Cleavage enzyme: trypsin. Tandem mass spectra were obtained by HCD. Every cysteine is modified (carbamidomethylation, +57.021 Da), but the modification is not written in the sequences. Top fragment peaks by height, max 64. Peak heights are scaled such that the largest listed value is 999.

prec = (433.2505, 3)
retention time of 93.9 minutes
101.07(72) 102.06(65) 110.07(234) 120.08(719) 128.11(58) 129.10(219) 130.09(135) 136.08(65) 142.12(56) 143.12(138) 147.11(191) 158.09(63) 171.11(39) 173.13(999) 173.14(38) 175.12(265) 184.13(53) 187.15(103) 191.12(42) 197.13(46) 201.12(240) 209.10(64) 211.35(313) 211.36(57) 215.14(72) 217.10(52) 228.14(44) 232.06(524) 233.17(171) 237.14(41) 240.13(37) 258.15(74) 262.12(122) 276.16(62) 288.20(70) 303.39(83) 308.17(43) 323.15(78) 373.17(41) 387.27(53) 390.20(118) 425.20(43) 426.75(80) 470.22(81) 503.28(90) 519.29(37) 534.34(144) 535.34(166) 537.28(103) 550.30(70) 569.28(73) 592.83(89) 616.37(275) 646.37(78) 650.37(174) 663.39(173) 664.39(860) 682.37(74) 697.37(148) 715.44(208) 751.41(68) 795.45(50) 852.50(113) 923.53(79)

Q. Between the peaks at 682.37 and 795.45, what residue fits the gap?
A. A residue mass of 113.08, that of leucine or isoleucine (L/I), matches the observed gap of 113.08.

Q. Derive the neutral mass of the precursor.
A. From (m/z − 1.00728) × 3 we get 1296.730 Da.

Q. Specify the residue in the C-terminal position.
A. That is lysine (K).

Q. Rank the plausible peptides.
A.
1) IFNAHVLLNEK [firm, 99%]

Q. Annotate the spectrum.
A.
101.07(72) [?] 102.06(65) [E immonium] 110.07(234) [H immonium] 120.08(719) [F immonium] 128.11(58) [?] 129.10(219) [y1-H2O] 130.09(135) [y1-NH3] 136.08(65) [?] 142.12(56) [?] 143.12(138) [?] 147.11(191) [y1] 158.09(63) [?] 171.11(39) [?] 173.13(999) [?] 173.14(38) [?] 175.12(265) [?] 184.13(53) [?] 187.15(103) [?] 191.12(42) [?] 197.13(46) [?] 201.12(240) [?] 209.10(64) [?] 211.35(313) [?] 211.36(57) [?] 215.14(72) [?] 217.10(52) [?] 228.14(44) [?] 232.06(524) [?] 233.17(171) [a2] 237.14(41) [?] 240.13(37) [?] 258.15(74) [y2-H2O] 262.12(122) [?] 276.16(62) [y2] 288.20(70) [?] 303.39(83) [?] 308.17(43) [int. AHV] 323.15(78) [int. NAH] 373.17(41) [y3-NH3] 387.27(53) [?] 390.20(118) [y3] 425.20(43) [?] 426.75(80) [y7^2+] 470.22(81) [int. FNAH] 503.28(90) [y4] 519.29(37) [y9^2+] 534.34(144) [?] 535.34(166) [?] 537.28(103) [?] 550.30(70) [?] 569.28(73) [?] 592.83(89) [y10^2+] 616.37(275) [y5] 646.37(78) [?] 650.37(174) [?] 663.39(173) [?] 664.39(860) [?] 682.37(74) [b6] 697.37(148) [?] 715.44(208) [y6] 751.41(68) [?] 795.45(50) [b7] 852.50(113) [y7] 923.53(79) [y8]

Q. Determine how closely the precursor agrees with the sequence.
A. The theoretical value, m/z 433.2470, yields a relative error of +8.2 ppm.

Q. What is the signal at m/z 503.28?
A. m/z: 503.28 | Ion: y4 | Description: the last 4 residues (LNEK), charge 1+

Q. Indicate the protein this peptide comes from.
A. Nitrilase and fragile histidine triad fusion protein NitFhit (NitFhit, O76464), residues 123 to 133.